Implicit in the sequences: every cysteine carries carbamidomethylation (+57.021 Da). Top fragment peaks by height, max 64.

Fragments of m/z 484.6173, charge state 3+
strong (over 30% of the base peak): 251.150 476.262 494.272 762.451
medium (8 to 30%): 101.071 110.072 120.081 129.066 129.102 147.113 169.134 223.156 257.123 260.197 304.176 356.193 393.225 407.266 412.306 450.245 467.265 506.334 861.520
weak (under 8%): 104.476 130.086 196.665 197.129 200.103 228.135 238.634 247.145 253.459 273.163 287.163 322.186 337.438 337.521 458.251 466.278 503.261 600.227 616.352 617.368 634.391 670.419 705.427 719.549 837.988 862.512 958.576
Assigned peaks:
101.07	Imm-Q
110.07	Imm-H
120.08	Imm-F
129.07	int. GA
129.10	y1-H2O
130.09	y1-NH3
147.11	y1
169.13	int. PV-CO
197.13	int. PV
200.10	int. AQ
223.16	a2
228.14	int. QV
238.63	b5-H2O²⁺
247.15	int. VF
251.15	b2
257.12	int. GAQ
260.20	y2
287.16	b6-H2O²⁺
304.18	b3-H2O
322.19	b3
356.19	int. VGAQ
393.23	b4
407.27	y3
466.28	a5
476.26	b5-H2O
494.27	b5
506.33	y4
617.37	y5-NH3
634.39	y5
705.43	y6
762.45	y7
861.52	y8
958.58	y9
Best match: HLAATPVGAQVFLK
Estimated probability: 99%
Other contenders: n/a
Mods: none
Formula: C68H110N18O17
Calculated mass: 1450.8296 Da
Bond coverage: 12 of 13
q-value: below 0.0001
Neutral mass: 1450.830 Da
Stretches of unproven order: H1-L2

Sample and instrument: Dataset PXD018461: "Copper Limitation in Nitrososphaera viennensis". The sample derives from Nitrososphaera viennensis EN76. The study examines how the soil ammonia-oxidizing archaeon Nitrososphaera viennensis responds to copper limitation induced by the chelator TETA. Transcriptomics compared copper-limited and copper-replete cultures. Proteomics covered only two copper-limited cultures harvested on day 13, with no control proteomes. Sample details: strain: EN76; material: cells; treatment: copper limitation (TETA chelator); time: 13 days; extract: TRIzol protein extract. Digest: trypsin. Mass spectrometer used: Q Exactive Plus. The software merged each recognised isotope cluster into one peak at charge 1.